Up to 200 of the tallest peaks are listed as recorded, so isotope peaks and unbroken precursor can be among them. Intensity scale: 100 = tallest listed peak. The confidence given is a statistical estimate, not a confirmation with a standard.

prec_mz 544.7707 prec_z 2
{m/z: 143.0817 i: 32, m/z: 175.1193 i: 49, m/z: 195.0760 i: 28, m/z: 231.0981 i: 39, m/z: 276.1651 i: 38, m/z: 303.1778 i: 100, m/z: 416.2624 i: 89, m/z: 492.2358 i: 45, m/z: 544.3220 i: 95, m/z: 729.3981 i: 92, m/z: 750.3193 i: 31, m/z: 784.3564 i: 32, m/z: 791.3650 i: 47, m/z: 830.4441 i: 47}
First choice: EETGQQLGAR
Estimated confidence: 99%
Modified residues: none; Error: +1.0 ppm; Bond coverage: 5 of 9; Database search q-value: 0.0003; Taxon: Solanum lycopersicum; Measured neutral mass: 1087.527 Da; Order not fixed by the main ion series: G4-Q6, G8-A9
Identified fragments: y1 at 175.1193, a2 at 231.0981, y3 at 303.1778, y4 at 416.2624, y7 at 729.3981, y8 at 830.4441

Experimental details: Taxonomy: Solanum lycopersicum. Sample conditions: strain: Micro-Tom; material: stamens from 10 mm floral buds. The peptides result from digestion with trypsin. The instrument was Q Exactive.